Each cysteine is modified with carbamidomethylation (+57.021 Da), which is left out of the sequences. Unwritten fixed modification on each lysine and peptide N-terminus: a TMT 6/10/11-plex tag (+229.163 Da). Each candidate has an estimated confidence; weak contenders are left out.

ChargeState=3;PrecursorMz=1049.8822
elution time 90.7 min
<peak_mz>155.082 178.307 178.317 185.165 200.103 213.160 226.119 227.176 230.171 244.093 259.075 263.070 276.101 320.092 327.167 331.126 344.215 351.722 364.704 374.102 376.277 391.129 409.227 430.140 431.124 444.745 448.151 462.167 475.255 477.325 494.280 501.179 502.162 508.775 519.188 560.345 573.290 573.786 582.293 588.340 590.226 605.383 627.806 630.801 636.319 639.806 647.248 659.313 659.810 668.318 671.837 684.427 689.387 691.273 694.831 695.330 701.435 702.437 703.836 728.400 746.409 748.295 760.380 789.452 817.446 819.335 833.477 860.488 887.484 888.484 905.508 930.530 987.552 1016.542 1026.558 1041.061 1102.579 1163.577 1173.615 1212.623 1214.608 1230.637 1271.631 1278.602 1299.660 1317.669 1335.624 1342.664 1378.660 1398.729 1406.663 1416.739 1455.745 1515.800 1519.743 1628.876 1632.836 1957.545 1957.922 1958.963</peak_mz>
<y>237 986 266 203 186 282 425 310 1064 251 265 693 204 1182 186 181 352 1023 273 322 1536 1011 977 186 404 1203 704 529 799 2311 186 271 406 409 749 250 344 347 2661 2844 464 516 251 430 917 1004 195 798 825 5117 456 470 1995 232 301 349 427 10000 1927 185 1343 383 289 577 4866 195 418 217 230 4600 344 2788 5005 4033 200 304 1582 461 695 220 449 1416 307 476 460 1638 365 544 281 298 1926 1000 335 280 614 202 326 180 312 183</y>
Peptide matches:
1. NMITGAAQM[Oxidation]DGAILVVSGADGPMPQTK, 0.99
Mods: oxidation on M9 | Calculated monoisotopic mass: 3146.6180 Da | Precursor error: +2.2 ppm | Intensity explained: 72% | Backbone bonds with an ion: 26 of 26 | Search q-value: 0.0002 | Residues whose order the peaks leave open: none
Marked peaks: 155.082: internal GP, 185.165: internal LV-CO, 200.103: internal AQ, 213.160: internal LV, 226.119: internal PQ, 227.176: internal IL, 230.171: cleaved tag, 244.093: internal DGA, 263.070: internal M[Oxidation]D, 276.101: internal QM[Oxidation], 320.092: internal M[Oxidation]DG, 327.167: internal PQT, 331.126: internal SGAD, 344.215: b1, 351.722: y4++, 376.277: y1, 391.129: internal QM[Oxidation]D, 448.151: internal QM[Oxidation]DG, 462.167: internal AQM[Oxidation]D, 475.255: b2, 477.325: y2, 494.280: y7++, 560.345: a3, 588.340: b3, 605.383: y3, 684.427: y4-H2O, 689.387: b4, 702.437: y4, 728.400: b5-H2O, 746.409: b5, 789.452: a6, 817.446: b6, 833.477: y5, 860.488: a7, 888.484: b7, 930.530: y6, 987.552: y7, 1016.542: b8, 1102.579: y8, 1163.577: b9, 1173.615: y9, 1212.623: y10-H2O, 1214.608: b10-CH4SO, 1230.637: y10, 1271.631: b11-CH4SO, 1278.602: b10, 1299.660: y11-H2O, 1317.669: y11, 1335.624: b11, 1342.664: b12-CH4SO, 1378.660: a12, 1398.729: y12-H2O, 1406.663: b12, 1416.739: y12, 1455.745: b13-CH4SO, 1515.800: y13, 1519.743: b13, 1632.836: b14

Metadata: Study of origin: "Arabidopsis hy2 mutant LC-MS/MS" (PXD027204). The sample was prepared from Arabidopsis thaliana. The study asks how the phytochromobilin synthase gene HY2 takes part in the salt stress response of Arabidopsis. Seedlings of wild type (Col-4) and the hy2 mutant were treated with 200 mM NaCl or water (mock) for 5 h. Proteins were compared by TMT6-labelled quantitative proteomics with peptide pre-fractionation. Sample conditions: strain: Col-4; material: seedlings; genotype: wild type; medium: half-strength Murashige and Skoog, 1% sucrose, agar; fraction: 5. Protein cleavage by trypsin. Instrument: Orbitrap Fusion Lumos (fragmentation by HCD).